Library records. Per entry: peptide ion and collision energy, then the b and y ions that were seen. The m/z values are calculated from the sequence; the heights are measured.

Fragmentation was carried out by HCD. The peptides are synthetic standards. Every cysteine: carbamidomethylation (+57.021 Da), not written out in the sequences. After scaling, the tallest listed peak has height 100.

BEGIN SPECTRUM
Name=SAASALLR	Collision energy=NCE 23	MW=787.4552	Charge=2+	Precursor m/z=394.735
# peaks
#1 159.076[65.8] b2
#2 175.119[15.7] y1
#3 230.114[17.5] b3
#4 288.203[11.9] y2
#5 315.700[9.4] y6 2+
#6 317.146[4.3] b4
#7 401.287[14.1] y3
#8 472.324[21.7] y4
#9 559.356[60.5] y5
#10 630.393[100.0] y6
#11 701.430[3.7] y7
END SPECTRUM

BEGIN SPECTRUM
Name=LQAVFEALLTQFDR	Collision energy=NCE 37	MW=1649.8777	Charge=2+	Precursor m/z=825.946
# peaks
#1 175.119[40.0] y1
#2 242.150[100.0] b2
#3 290.146[4.3] y2
#4 313.187[75.5] b3
#5 412.255[3.5] b4
#6 437.214[5.8] y3
#7 565.273[8.3] y4
#8 666.321[22.1] y5
#9 688.366[0.6] b6
#10 759.404[1.5] b7
#11 779.405[24.1] y6
#12 892.489[19.3] y7
#13 963.526[36.2] y8
#14 1092.568[24.8] y9
#15 1239.637[56.2] y10
#16 1338.705[17.9] y11
#17 1409.742[30.0] y12
#18 1537.801[0.5] y13
END SPECTRUM

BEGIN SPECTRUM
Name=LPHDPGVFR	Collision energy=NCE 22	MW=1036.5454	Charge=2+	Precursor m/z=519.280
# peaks
#1 175.119[1.0] y1
#2 211.144[2.9] b2
#3 322.187[0.1] y2
#4 348.203[2.4] b3
#5 414.212[100.0] y7 2+
#6 462.738[21.0] y8 2+
#7 463.230[14.5] b4
#8 478.277[0.1] y4
#9 575.330[14.0] y5
#10 617.304[0.1] b6
#11 690.357[3.3] y6
#12 716.373[0.2] b7
#13 827.416[4.8] y7
#14 863.441[0.2] b8
#15 924.469[0.4] y8
END SPECTRUM

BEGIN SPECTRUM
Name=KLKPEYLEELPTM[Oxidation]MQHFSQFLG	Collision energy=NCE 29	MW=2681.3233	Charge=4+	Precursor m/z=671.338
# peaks
#1 189.123[43.6] y2
#2 242.186[11.9] b2
#3 370.281[7.8] b3
#4 436.766[2.8] b7 2+
#5 501.287[12.3] b8 2+
#6 551.282[6.1] y5
#7 565.808[54.9] b9 2+
#8 622.350[85.9] b10 2+
#9 670.877[100.0] b11 2+
#10 711.357[5.6] b17 3+
#11 721.401[5.2] b12 2+
#12 740.367[7.0] b18 3+
#13 759.440[4.5] b6
#14 783.054[5.6] b19 3+
#15 832.076[7.4] b20 3+
#16 872.524[9.3] b7
#17 1110.047[9.1] b18 2+
#18 1130.609[15.5] b9
#19 1174.077[25.9] b19 2+
#20 1243.693[25.2] b10
END SPECTRUM

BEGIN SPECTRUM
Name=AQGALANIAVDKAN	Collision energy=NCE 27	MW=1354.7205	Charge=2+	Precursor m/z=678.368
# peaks
#1 133.061[5.9] y1
#2 200.103[100.0] b2
#3 204.098[5.2] y2
#4 257.124[54.2] b3
#5 328.162[46.4] b4
#6 332.193[19.4] y3
#7 441.246[24.4] b5
#8 447.220[46.2] y4
#9 512.283[12.4] b6
#10 514.790[1.8] y10 2+
#11 546.288[29.0] y5
#12 576.822[3.4] b12 2+
#13 578.820[2.4] y12 2+
#14 612.341[10.8] b13 2+
#15 617.325[68.4] y6
#16 626.326[8.8] b7
#17 642.849[5.9] y13 2+
#18 730.409[20.6] y7
#19 739.410[18.1] b8
#20 810.447[7.4] b9
#21 844.452[42.6] y8
#22 909.515[7.6] b10
#23 915.489[62.9] y9
#24 1028.573[39.3] y10
#25 1099.611[9.6] y11
#26 1152.637[2.0] b12
#27 1156.632[79.5] y12
#28 1223.674[0.9] b13
END SPECTRUM

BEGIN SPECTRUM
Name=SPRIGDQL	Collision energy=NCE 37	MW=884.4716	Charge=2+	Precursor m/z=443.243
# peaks
#1 132.102[25.9] y1
#2 185.092[3.3] b2
#3 260.160[0.7] y2
#4 313.666[6.0] b6 2+
#5 341.193[22.1] b3
#6 454.277[5.3] b4
#7 511.299[11.2] b5
#8 626.326[100.0] b6
#9 701.394[2.3] y6
#10 754.384[13.0] b7
#11 798.447[1.6] y7
END SPECTRUM

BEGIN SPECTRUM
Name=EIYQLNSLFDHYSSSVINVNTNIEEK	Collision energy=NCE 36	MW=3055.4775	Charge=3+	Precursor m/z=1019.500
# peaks
#1 147.113[28.4] y1
#2 243.134[100.0] b2
#3 276.155[44.4] y2
#4 405.198[67.5] y3
#5 406.197[13.9] b3
#6 518.282[34.9] y4
#7 534.256[13.5] b4
#8 632.325[33.6] y5
#9 647.340[9.2] b5
#10 733.373[44.7] y6
#11 847.416[94.2] y7
#12 848.415[29.5] b7
#13 849.394[10.8] b14 2+
#14 946.484[36.0] y8
#15 1060.527[93.1] y9
#16 1173.611[42.9] y10
#17 1533.776[29.7] y14
END SPECTRUM